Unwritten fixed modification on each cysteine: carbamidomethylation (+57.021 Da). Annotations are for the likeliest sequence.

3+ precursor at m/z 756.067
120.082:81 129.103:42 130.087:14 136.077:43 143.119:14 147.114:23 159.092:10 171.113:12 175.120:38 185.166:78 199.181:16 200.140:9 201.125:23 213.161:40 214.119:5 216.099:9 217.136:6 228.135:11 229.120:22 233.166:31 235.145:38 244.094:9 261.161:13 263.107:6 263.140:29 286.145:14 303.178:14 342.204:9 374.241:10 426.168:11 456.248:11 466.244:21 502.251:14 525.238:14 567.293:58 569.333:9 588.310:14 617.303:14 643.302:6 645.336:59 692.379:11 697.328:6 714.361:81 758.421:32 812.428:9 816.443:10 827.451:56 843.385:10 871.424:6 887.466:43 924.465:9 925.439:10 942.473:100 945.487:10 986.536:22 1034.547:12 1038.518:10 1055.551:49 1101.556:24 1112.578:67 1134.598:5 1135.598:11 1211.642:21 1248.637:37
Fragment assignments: y1 +R = 175.120; y2 +Q = 303.178; y3 +Y = 466.244; y4 +T = 567.293; y5 +F = 714.361; y6 +L = 827.451; y7 +D = 942.473; y9 +GI = 1112.578; b2 +IV = 213.161; b3 +E = 342.204; b4 +N = 456.248; b5 +L = 569.333; b9 = 1055.551; b11 +VG = 1211.642; y5-NH3 = 697.328; y7-NH3 = 925.439; b8-NH3 = 924.465; b9-NH3 = 1038.518; a2 = 185.166; internal GI-CO = 143.119; internal GI = 171.113; internal NL-CO = 200.140; internal VE-CO = 201.125; internal NV = 214.119; internal EN-CO = 216.099; internal NL = 228.135; internal VE = 229.120; internal LF-CO = 233.166; internal EN = 244.094; internal LF = 261.161; Imm-F = 120.082; Imm-Y = 136.077
Peptide: IVENLKDENVGIDLFTYQR
Match confidence: 99%
Modifications: none; Monoisotopic mass: 2265.1641 Da; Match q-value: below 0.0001

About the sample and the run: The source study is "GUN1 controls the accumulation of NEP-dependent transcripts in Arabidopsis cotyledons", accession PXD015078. Sample species: Arabidopsis thaliana. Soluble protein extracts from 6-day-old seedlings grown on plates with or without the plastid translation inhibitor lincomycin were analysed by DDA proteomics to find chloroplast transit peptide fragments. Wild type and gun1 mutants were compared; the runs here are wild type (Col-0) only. Sample details: strain: Col-0; genotype: wild type; material: seedlings (cotyledons); treatment: lincomycin; time: 6 days after sowing; extract: soluble protein fraction. Peptides were produced with trypsin as the protease. Tandem mass spectra were obtained on Q Exactive.